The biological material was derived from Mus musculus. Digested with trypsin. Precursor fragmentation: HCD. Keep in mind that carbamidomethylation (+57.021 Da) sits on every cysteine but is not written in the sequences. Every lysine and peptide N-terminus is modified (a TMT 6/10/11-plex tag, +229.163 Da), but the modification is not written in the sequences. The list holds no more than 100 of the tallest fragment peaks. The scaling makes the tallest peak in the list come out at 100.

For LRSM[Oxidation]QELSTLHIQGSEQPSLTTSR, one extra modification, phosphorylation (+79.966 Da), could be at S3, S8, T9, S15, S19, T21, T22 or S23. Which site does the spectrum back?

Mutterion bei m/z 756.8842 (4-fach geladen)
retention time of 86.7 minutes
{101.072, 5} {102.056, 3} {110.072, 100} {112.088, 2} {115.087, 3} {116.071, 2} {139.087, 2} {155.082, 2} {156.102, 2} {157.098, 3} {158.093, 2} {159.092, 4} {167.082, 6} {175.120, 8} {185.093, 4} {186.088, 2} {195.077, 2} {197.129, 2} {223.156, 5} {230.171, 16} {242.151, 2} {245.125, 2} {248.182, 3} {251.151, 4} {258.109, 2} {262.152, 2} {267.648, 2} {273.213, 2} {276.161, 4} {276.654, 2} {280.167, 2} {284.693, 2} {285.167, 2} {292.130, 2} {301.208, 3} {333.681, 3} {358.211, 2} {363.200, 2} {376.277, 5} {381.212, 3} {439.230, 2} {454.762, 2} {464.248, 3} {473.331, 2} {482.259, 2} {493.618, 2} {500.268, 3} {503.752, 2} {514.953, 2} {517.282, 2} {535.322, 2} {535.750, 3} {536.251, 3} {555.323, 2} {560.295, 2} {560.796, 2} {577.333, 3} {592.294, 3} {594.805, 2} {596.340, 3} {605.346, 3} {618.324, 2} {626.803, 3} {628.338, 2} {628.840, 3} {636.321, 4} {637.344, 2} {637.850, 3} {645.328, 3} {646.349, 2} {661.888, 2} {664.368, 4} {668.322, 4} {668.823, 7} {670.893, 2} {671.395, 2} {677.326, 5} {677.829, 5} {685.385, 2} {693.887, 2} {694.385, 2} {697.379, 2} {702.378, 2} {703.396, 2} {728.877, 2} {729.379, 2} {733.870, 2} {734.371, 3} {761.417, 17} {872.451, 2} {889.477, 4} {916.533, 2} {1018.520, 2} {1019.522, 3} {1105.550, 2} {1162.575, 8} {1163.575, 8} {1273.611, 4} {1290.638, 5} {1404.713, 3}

Ion(s) b3²⁺ at 333.681, b6²⁺ at 535.750 and b7²⁺ at 592.294: match for S3, no match for S8. For b3²⁺ at 333.681, b6²⁺ at 535.750 and b7²⁺ at 592.294, S3 gives a match and placement on T9 gives none. A modification at S3 accounts for b7²⁺ at 592.294, y11 at 1162.575 and y12 at 1290.638, whereas one at S15 does not. Position of the modification: S3. Written out: LRS[Phospho]M[Oxidation]QELSTLHIQGSEQPSLTTSR.

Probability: 0.99
Peaks accounted for: imm. Q at 101.072; imm. E at 102.056; imm. H at 110.072; imm. R-NH3 at 112.088; internal PS-CO at 157.098; y1-NH3 at 158.093; internal PS-H2O at 167.082; y1 at 175.120; internal PS at 185.093; internal QG at 186.088; internal LH-CO at 223.156; intact tag at 230.171; internal IQ at 242.151; y2-NH3 at 245.125; internal LH at 251.151; internal QE at 258.109; y2 at 262.152; y5-H2O²⁺ at 280.167; b3-H3PO4²⁺ at 284.693; b3²⁺ at 333.681; b4-H3PO4²⁺ at 358.211; y3 at 363.200; y7²⁺ at 381.212; internal STLH at 439.230; y4 at 464.248; b6²⁺ at 535.750; b6²⁺ iso1 at 536.251; y5 at 577.333; b7²⁺ at 592.294; b8-H2O²⁺ at 626.803; b9-H3PO4²⁺ at 637.344; y6-H2O at 646.349; y6 at 664.368; b9-H2O²⁺ at 677.326; b9-H2O²⁺ iso1 at 677.829; b10-H3PO4²⁺ at 693.887; b10-H3PO4²⁺ iso1 at 694.385; b10-H2O²⁺ at 733.870; b10-H2O²⁺ iso1 at 734.371; y7 at 761.417; y8-NH3 at 872.451; y8 at 889.477; y9 at 1018.520; y9 iso1 at 1019.522; y10 at 1105.550; y11 at 1162.575; y11 iso1 at 1163.575; y12-NH3 at 1273.611; y12 at 1290.638